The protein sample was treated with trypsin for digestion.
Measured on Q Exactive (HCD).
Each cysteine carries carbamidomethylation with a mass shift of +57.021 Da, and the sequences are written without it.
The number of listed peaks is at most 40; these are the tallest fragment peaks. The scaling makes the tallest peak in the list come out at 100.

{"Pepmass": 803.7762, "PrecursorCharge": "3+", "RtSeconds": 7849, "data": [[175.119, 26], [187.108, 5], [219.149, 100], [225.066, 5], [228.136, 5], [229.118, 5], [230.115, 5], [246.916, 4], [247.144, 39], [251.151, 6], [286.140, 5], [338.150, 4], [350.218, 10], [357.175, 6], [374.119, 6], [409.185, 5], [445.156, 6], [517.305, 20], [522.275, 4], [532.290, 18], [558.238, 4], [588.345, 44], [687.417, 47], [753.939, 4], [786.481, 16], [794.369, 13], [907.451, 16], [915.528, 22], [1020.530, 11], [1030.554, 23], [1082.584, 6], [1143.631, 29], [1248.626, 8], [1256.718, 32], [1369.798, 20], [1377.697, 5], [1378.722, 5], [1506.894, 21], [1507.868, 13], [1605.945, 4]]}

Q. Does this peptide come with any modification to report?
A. No, nothing to report.

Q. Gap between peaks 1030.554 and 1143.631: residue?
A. Measured gap 113.077 versus residue mass 113.084: a match to leucine or isoleucine (L/I).

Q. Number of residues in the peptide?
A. It contains 22 residues.

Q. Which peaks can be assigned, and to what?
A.
mz,ion
175.119,y1
517.305,y5
588.345,y6
687.417,y7
786.481,y8
915.528,y9
1030.554,y10
1143.631,y11
1256.718,y12
1369.798,y13
753.939,y14(2+)
1605.945,y15
247.144,b2
219.149,a2
229.118,LD internal
230.115,ASA internal
251.151,HL internal
286.140,VAD internal
350.218,LVH internal
374.119,DEE internal
445.156,ADEE internal

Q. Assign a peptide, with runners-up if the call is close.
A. {"FVADEELVHLLLDEVVASAALR": "high, 99%"}

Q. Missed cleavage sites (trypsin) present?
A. No missed sites.

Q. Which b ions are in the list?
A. b2.

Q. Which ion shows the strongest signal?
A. Peak at m/z 219.149, assigned a2: the first 2 residues (FV), charge 1+, minus CO.